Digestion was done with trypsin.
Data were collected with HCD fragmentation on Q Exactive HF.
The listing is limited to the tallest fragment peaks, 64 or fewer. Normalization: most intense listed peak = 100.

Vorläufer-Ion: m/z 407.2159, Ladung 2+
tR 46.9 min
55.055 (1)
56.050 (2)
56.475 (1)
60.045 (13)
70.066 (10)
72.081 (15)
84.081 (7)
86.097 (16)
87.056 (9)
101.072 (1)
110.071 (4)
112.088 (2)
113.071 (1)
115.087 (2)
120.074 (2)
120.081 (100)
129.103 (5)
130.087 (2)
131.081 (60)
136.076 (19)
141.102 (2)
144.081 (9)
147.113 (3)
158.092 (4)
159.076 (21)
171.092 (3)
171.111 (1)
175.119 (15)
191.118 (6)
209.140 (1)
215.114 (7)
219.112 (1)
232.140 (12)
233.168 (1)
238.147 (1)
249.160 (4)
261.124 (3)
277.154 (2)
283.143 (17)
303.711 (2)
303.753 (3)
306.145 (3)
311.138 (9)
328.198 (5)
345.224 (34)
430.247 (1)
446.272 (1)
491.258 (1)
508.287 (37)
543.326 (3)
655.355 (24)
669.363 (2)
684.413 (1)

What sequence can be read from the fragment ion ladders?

The precursor ion (m/z 407.2159, charge 2+) has a neutral mass of 812.417 Da.

y series read C-terminus first; origin at water plus a proton (19.018):
y1 175.119: +156.101 = R
y2 232.140: +57.021 = G
y3 345.224: +113.084 = L/I
y4 508.287: +163.063 = Y
y5 655.355: +147.068 = F
How far from the last y ion to MH+? 158.07 = a gap (could be A + S, or G + T, in either order)

The b series goes from the N-terminus, and its starting value is a proton (1.007):
b2 159.076: +158.069 = a gap (could be A + S, or G + T, in either order)
b3 306.145: +147.069 = F

Partial sequence: (158.069 Da)FYLGR. L is written for L/I.

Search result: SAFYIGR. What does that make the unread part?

Gap 158.069 -> SA (158.069)
Calculated mass 812.418 Da; observed 812.417 Da.

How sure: 99%
Peak assignments: 120.081 immonium F | 131.081 a2 | 508.287 y4 | 345.224 y3 | 655.355 y5 | 159.076 b2 | 136.076 immonium Y | 283.143 int FY-CO | 86.097 immonium L/I | 175.119 y1 | 60.045 a1 | 232.140 y2 | 311.138 int FY | 215.114 y2-NH3 | 191.118 int AF-CO | 328.198 y3-NH3 | 249.160 int YI-CO | 158.092 y1-NH3 | 306.145 b3 | 112.088 immonium R-NH3 | 277.154 int YI | 491.258 y4-NH3 | 219.112 int AF | 171.111 int IG